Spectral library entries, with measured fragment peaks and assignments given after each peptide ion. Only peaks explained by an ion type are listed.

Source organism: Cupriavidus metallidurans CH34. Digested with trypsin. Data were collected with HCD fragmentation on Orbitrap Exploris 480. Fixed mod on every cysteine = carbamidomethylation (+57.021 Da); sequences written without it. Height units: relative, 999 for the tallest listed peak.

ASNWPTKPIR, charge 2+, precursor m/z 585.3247
	131.082 | 24 "a2"
	141.066 | 31 "b2-H2O"
	158.092 | 24 "y1-NH3"
	159.076 | 51 "b2"
	159.091 | 257 "W immonium"
	171.113 | 112 "internal-PT-CO"
	175.119 | 111 "y1"
	181.098 | 35 "internal-PT-H2O"
	199.108 | 67 "internal-PT"
	202.082 | 33 "internal-SN"
	255.109 | 80 "b3-H2O"
	273.123 | 141 "b3"
	327.205 | 44 "internal-PTK"
	356.230 | 121 "y6²⁺"
	368.229 | 54 "y3-NH3"
	385.255 | 174 "y3"
	440.757 | 44 "y7-NH3²⁺"
	449.272 | 47 "y7²⁺"
	459.200 | 23 "b4"
	513.349 | 45 "y4"
	549.810 | 29 "y9²⁺"
	576.810 | 23 "p-NH3²⁺"
	614.396 | 114 "y5"
	693.439 | 52 "y6-H2O"
	694.425 | 64 "y6-NH3"
	711.451 | 999 "y6"
	897.532 | 99 "y7"
	1011.574 | 29 "y8"
P(correct): 0.99